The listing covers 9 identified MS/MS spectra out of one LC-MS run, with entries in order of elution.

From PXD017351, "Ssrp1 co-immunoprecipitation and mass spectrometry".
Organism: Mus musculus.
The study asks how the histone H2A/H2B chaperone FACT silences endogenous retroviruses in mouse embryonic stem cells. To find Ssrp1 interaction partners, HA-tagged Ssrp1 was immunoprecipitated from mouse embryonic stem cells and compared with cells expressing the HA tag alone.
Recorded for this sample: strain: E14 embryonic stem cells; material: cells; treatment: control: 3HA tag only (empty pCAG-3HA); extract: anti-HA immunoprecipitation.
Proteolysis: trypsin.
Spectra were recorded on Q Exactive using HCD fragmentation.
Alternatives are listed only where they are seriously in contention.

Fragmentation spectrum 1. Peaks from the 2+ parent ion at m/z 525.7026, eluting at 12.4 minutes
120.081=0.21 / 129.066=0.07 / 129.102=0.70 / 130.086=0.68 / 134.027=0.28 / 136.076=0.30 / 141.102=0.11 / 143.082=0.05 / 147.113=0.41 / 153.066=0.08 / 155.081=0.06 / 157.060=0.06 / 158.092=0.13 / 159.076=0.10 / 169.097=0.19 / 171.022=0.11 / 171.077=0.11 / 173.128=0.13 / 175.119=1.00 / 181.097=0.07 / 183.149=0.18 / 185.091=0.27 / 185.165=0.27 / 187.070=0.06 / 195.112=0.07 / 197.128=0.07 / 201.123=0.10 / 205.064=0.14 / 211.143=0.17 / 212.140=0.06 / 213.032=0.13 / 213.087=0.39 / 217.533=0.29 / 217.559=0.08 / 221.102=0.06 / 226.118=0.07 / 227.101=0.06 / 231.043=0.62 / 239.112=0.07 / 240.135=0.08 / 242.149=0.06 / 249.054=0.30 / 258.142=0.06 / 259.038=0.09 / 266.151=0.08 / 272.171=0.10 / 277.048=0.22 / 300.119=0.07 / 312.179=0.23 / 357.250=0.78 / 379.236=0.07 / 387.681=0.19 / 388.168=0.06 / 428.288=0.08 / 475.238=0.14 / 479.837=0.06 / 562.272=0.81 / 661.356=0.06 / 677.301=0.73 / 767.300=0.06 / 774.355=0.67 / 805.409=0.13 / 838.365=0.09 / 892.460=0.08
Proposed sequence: C[+58.0055]DPDSYHR (90%)
Fragment matches: y1 = 175.12, y2 = 312.18, y3 = 475.24, y4 = 562.27, y5 = 677.30, y6 = 774.36, y6++ = 387.68, b2 = 277.05, y1-NH3 = 158.09, b2-H2O = 259.04, a1 = 134.03, a2 = 249.05, internal PDS = 300.12, imm. Y = 136.08

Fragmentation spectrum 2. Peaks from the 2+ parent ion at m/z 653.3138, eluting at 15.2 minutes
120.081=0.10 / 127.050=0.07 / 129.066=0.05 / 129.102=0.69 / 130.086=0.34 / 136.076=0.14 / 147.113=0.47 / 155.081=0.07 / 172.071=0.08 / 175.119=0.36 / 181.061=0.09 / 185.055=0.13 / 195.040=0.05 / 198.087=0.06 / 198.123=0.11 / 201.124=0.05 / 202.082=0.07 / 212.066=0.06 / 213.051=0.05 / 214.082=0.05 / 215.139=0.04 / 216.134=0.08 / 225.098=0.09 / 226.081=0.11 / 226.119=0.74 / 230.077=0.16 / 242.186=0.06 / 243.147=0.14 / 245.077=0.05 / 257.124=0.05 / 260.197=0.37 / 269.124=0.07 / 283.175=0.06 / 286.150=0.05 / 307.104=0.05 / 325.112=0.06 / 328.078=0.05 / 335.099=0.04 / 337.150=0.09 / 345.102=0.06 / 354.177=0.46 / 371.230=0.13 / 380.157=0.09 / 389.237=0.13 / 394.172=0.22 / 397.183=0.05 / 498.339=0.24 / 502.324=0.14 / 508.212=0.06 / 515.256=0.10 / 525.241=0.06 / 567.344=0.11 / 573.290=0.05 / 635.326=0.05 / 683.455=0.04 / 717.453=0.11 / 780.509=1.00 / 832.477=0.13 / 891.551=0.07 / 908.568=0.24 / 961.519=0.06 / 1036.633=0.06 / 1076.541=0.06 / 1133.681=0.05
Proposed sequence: DNDEDSKIELK (99%)
Formula: C53H88N14O24
Share of listed intensity explained: 34%
Specificity: one end was not made by the enzyme
Fragment matches: y1 = 147.11, y2 = 260.20, y3 = 389.24, y4 = 502.32, y6 = 717.45, y7 = 832.48, y8 = 961.52, y9 = 1076.54, b2 = 230.08, b3 = 345.10, y1-H2O = 129.10, y1-NH3 = 130.09, y2-H2O = 242.19, y3-H2O = 371.23, b2-H2O = 212.07, b2-NH3 = 213.05, b3-NH3 = 328.08, a2 = 202.08

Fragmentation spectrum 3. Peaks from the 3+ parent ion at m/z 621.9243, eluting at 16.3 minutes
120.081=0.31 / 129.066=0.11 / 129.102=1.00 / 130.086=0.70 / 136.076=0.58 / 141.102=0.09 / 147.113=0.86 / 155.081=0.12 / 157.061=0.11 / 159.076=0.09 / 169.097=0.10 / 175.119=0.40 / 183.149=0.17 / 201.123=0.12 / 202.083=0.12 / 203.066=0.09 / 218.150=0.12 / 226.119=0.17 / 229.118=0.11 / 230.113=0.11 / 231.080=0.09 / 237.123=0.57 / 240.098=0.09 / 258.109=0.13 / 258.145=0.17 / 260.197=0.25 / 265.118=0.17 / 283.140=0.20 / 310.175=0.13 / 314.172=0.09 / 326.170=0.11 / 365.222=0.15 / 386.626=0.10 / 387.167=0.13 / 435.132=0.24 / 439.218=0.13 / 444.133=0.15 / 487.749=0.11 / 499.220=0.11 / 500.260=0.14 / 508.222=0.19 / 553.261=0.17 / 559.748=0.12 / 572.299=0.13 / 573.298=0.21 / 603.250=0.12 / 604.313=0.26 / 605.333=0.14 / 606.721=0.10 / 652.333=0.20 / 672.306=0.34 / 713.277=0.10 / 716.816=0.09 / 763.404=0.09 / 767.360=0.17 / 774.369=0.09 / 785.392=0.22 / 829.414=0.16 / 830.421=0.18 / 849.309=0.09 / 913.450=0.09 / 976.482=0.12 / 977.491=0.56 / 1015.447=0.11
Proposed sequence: GGSDDSSKDPIDVNYEK, carrying a calcium ion in place of two protons (+37.947 Da) at an undetermined site (90%)
Fragment matches: y1 = 147.11, y3 = 439.22, y4 = 553.26, y5 = 652.33, y6 = 767.36, y8 = 977.49, y12++ = 716.82, b3 = 202.08, b9++ = 444.13, b12++ = 606.72, b14++ = 713.28, y1-H2O = 129.10, y1-NH3 = 130.09, y2-H2O = 258.15, b9-H2O++ = 435.13, internal PID = 326.17, imm. Y = 136.08

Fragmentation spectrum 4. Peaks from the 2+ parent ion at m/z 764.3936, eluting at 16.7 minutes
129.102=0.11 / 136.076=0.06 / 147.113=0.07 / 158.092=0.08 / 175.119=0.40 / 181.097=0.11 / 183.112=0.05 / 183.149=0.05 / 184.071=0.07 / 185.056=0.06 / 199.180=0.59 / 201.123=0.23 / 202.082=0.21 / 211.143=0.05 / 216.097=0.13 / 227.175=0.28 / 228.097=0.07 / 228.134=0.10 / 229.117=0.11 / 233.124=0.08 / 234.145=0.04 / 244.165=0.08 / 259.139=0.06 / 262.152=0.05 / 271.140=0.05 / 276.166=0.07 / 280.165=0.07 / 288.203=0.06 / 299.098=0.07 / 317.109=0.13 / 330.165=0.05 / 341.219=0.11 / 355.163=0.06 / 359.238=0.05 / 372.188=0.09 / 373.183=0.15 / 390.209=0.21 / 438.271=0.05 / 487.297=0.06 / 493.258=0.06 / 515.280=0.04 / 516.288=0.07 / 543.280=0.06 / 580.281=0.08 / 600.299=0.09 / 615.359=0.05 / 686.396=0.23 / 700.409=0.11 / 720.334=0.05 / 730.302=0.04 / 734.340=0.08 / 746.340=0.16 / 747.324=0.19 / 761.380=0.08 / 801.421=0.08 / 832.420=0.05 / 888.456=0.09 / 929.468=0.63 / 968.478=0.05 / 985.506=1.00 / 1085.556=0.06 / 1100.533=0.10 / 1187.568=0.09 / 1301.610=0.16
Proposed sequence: IINSDPSDAQQALR (99%)
Formula: C63H106N20O24
Share of listed intensity explained: 52%
Specificity: one end was not made by the enzyme
Fragment matches: y1 = 175.12, y2 = 288.20, y3 = 359.24, y4 = 487.30, y5 = 615.36, y6 = 686.40, y7 = 801.42, y8 = 888.46, y9 = 985.51, y9++ = 493.26, y10 = 1100.53, y11 = 1187.57, y12 = 1301.61, b2 = 227.18, b3 = 341.22, b5 = 543.28, y1-NH3 = 158.09, y9-NH3 = 968.48, a2 = 199.18, a5 = 515.28, internal NS-H2O = 184.07, internal NS = 202.08, internal IN = 228.13, internal NSD-H2O = 299.10, internal NSD = 317.11

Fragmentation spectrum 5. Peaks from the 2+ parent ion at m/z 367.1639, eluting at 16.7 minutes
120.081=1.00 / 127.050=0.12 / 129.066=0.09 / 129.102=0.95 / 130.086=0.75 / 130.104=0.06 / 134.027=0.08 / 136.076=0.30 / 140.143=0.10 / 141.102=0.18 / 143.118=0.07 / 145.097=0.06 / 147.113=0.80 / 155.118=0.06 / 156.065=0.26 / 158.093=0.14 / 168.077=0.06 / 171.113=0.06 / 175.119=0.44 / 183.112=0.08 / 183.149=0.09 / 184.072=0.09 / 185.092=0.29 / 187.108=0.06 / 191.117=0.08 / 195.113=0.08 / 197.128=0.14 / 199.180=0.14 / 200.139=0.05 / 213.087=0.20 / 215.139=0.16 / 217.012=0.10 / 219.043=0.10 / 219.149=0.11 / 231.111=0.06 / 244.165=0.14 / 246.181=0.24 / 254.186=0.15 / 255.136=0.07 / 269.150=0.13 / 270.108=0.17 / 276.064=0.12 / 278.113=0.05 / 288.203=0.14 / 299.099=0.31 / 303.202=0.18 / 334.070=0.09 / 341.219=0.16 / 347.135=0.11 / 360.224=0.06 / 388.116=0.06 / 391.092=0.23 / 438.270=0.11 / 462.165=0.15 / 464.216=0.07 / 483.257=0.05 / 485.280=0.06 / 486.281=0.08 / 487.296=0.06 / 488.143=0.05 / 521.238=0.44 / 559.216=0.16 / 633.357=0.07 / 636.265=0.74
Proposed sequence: PDGC[+58.0055]GVK (90%)
Fragment matches: y1 = 147.11, y2 = 246.18, y3 = 303.20, y4 = 464.22, y5 = 521.24, y6 = 636.27, b2 = 213.09, b3 = 270.11, b5 = 488.14, y1-H2O = 129.10, y1-NH3 = 130.09, a2 = 185.09, internal GC[+58.0055]G = 276.06, internal DGC[+58.0055] = 334.07, internal DGC[+58.0055]G = 391.09, y1-H2O iso1 = 130.10

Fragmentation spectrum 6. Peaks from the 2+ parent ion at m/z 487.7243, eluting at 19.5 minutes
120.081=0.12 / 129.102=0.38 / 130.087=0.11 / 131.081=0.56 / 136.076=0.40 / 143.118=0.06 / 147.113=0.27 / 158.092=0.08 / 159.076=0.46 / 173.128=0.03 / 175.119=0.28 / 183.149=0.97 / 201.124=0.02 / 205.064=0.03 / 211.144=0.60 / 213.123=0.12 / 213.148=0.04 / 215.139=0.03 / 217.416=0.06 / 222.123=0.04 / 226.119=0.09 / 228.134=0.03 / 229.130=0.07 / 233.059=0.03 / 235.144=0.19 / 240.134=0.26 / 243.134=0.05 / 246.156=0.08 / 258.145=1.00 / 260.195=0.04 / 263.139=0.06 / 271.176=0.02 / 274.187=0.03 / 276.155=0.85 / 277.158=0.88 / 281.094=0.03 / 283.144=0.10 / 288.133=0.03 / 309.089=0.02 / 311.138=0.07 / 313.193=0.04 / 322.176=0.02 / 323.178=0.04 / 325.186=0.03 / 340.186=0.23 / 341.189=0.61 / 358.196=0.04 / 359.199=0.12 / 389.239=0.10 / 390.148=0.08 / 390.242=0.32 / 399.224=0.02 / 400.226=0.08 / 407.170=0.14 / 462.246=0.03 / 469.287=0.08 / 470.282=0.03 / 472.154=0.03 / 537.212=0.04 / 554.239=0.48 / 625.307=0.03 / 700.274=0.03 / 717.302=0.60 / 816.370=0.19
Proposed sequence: SAVYFC[+58.0055]AR (90%)
Fragment matches: y1 = 175.12, y2 = 246.16, y3 = 407.17, y4 = 554.24, y5 = 717.30, y6 = 816.37, b2 = 159.08, b3 = 258.15, y1-NH3 = 158.09, y2-NH3 = 229.13, y3-NH3 = 390.15, y4-NH3 = 537.21, y5-NH3 = 700.27, b3-H2O = 240.13, a2 = 131.08, internal C[+58.0055]A-CO = 205.06, internal C[+58.0055]A = 233.06, internal VY-CO = 235.14, internal VY = 263.14, internal FC[+58.0055]-CO = 281.09, internal YF-CO = 283.14, internal FC[+58.0055] = 309.09, internal YF = 311.14, internal YFC[+58.0055] = 472.15, imm. F = 120.08, imm. Y = 136.08

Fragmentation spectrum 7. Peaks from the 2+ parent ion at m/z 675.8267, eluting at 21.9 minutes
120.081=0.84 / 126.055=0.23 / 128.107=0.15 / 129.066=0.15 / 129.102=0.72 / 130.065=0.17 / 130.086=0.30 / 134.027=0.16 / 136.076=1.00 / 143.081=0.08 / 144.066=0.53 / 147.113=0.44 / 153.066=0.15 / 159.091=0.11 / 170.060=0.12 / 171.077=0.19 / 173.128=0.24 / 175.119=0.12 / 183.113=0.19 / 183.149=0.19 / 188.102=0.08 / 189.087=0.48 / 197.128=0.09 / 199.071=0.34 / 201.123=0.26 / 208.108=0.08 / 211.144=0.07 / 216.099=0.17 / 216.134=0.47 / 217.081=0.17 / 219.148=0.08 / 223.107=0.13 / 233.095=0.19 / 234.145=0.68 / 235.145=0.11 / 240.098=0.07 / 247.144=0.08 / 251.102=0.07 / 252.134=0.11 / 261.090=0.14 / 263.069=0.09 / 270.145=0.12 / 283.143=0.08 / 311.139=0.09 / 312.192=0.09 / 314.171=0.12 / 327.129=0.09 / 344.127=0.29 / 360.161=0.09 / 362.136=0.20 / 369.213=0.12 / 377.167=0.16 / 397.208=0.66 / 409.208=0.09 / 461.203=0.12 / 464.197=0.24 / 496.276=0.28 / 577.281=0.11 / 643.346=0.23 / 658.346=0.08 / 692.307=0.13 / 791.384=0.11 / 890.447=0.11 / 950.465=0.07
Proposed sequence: VTC[+58.0055]VVVDISKDD (90%)
Fragment matches: y3 = 377.17, y4 = 464.20, y5 = 577.28, y6 = 692.31, y7 = 791.38, y8 = 890.45, b2 = 201.12, b3 = 362.14, b4 = 461.20, b2-H2O = 183.11, b3-H2O = 344.13, a2 = 173.13

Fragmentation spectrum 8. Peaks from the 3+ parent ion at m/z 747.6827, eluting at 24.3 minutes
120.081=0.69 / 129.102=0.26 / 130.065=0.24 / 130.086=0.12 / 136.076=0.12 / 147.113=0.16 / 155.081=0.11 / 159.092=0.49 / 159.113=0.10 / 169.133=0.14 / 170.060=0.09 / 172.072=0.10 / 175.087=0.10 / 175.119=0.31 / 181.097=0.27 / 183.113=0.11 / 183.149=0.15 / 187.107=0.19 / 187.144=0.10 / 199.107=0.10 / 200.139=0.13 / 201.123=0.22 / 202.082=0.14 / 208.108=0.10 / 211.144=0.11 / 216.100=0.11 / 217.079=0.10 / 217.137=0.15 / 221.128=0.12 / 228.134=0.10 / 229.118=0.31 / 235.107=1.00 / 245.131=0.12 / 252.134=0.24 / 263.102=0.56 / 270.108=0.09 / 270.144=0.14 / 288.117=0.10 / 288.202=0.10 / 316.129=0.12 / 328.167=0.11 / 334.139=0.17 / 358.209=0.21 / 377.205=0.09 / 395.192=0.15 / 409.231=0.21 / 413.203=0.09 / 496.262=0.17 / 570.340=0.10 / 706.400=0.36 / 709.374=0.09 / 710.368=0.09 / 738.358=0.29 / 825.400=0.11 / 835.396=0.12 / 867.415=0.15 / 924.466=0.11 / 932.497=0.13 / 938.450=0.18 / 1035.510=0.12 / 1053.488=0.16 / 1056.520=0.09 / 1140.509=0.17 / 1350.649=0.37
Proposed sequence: DFASEAPTAPLSDAC[+58.0055]PLSPHR with an M+1 precursor (90%)
Fragment matches: y1 = 175.12, y3 = 409.23, y4 = 496.26, y6 = 706.40, y7 = 867.42, y8 = 938.45, y9 = 1053.49, y10 = 1140.51, y12 = 1350.65, b2 = 263.10, b3 = 334.14, b3-H2O = 316.13, a2 = 235.11, internal APT-H2O = 252.13, internal ASE-H2O = 270.11, internal APT = 270.14, internal ASE = 288.12, internal PLSD = 413.20, imm. F = 120.08

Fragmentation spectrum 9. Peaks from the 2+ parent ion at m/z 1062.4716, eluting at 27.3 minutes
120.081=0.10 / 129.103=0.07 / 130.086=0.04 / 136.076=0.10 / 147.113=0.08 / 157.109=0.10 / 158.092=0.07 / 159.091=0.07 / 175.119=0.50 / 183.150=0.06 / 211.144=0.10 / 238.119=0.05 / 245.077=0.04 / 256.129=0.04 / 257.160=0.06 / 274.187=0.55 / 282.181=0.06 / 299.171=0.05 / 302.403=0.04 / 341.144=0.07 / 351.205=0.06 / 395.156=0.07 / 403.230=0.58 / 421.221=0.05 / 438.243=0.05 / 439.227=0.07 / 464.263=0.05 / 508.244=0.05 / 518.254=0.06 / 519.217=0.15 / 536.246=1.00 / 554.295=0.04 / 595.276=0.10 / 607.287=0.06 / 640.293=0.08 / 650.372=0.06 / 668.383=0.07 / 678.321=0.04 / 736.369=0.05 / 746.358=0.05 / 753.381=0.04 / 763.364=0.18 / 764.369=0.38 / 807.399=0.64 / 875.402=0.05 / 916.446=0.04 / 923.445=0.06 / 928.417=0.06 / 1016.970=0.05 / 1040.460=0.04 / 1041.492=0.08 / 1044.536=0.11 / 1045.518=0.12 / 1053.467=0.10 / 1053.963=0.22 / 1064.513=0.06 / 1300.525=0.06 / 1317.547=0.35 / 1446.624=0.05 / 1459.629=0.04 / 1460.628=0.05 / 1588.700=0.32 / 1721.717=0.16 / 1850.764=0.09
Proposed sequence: RTYDAASYLC[+58.0055]DAAFDEVR (90%)
Fragment matches: y1 = 175.12, y2 = 274.19, y3 = 403.23, y4 = 518.25, y6 = 736.37, y7 = 807.40, y12 = 1446.62, y14 = 1588.70, b3 = 421.22, b4 = 536.25, b5 = 607.29, b6 = 678.32, b8 = 928.42, b9 = 1041.49, b11 = 1317.55, b13 = 1459.63, b15 = 1721.72, b16 = 1850.76, y1-H2O = 157.11, y1-NH3 = 158.09, y2-NH3 = 257.16, b4-NH3 = 519.22, b11-NH3 = 1300.53, parent-H2O++ = 1053.47, parent-NH3++ = 1053.96, internal DE = 245.08, imm. F = 120.08, imm. Y = 136.08, b13 iso1 = 1460.63